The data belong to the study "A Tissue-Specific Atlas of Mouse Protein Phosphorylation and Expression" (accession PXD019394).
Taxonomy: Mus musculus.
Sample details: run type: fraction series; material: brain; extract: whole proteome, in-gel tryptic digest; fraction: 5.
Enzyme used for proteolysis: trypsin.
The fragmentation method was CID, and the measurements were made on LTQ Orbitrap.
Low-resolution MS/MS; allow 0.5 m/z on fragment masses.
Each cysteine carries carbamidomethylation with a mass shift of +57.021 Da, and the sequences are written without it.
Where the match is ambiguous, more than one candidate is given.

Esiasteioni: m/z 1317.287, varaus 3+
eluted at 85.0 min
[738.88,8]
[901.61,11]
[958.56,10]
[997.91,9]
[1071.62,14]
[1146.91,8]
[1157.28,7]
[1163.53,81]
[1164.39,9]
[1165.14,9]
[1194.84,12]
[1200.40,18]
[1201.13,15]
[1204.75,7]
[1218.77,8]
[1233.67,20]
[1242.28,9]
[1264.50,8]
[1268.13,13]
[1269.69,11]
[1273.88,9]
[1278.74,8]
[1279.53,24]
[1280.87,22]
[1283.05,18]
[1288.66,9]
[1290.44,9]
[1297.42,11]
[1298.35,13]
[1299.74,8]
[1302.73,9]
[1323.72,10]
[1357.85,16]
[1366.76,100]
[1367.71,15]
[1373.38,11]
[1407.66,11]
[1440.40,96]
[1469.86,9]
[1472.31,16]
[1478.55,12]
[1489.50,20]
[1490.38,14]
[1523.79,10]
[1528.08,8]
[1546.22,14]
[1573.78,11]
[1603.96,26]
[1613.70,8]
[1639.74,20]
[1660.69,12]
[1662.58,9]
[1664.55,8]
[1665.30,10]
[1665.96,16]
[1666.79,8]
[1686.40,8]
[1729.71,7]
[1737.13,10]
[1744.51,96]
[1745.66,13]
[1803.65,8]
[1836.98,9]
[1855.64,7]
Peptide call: WYIPLADLVFPSPEESEASPQVHPFPDHELEDMK - 0.90
Modifications: none | Elemental formula: C182H261N41O56S | Intensity explained: 49% | Bonds covered: 10 of 33 | From protein: Active breakpoint cluster region-related protein (Abr, Q5SSL4) | Residues: 348-381 | Order taken from the database: W1-Y2, P4-L5, P11-H23, P24-D32, M33-K34
Annotated peaks:
mz,ion
1366.76,y24^2
1744.51,y31^2
1440.40,y25^2
1163.53,y31^3
1603.96,y28^2
1489.50,y26^2
1639.74,y29^2
1357.85,y11 or y24-18^2
1201.13,y32^3
1071.62,b9
1546.22,y27^2
1297.42,b23^2
1836.98,b32^2
1218.77,b10